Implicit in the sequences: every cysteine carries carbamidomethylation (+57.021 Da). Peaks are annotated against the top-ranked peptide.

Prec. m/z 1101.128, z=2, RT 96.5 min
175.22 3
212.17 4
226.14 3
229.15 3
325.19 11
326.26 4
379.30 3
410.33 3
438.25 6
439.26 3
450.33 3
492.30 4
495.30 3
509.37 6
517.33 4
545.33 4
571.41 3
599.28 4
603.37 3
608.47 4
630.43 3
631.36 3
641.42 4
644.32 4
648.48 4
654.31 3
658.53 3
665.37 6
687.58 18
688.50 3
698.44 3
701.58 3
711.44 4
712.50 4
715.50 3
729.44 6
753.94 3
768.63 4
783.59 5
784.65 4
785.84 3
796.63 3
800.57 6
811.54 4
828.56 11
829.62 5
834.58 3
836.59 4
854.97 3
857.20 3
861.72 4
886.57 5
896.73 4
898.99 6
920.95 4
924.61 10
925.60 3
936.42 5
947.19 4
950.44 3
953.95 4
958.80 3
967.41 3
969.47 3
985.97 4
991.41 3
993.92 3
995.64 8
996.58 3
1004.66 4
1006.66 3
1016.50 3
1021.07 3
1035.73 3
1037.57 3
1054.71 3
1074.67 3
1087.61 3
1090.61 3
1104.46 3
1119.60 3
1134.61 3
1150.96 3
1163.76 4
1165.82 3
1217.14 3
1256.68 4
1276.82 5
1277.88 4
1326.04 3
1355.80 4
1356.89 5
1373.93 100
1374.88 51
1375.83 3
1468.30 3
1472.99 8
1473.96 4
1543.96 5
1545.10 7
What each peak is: 175.22: y1+; 924.61: y10+; 995.64: y11+; 1276.82: y14+; 1373.93: y15+; 687.58: y15++; 1472.99: y16+; 1543.96: y17+; 545.33: b5+; 658.53: b6+; 729.44: b7+; 828.56: b8+; 925.60: b9+; 1355.80: y15-H2O+; 641.42: b6-NH3+; 711.44: b7-H2O+; 811.54: b8-NH3+; 1004.66: b10-H2O+; 517.33: a5+; 630.43: a6+; 800.57: a8+; 829.62: b8+ 13C; 996.58: y11+ 13C; 1473.96: y16+ 13C
Candidate: GYPNLLAVPPLAAPPVVGGSGVR
Reliability: 98%
Modified residues: none
Elemental formula: C102H165N27O27
Theoretical neutral mass: 2200.2368 Da
Explained intensity: 41%
Backbone bonds with an ion: 8 of 22
From protein: RNA polymerase II associated Paf1 complex component PAF1 (PAF1, A0A125YK22)
Organism: Toxoplasma gondii
Neutral mass: 2200.241 Da
Order not shown by the fragments: G1-L5, P10-A12, P14-V22

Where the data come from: Species sampled: Toxoplasma gondii. Peptides were generated by digestion with trypsin. MS instrument: Orbitrap Eclipse. Fragment masses are of low resolution, good to about 0.5 m/z.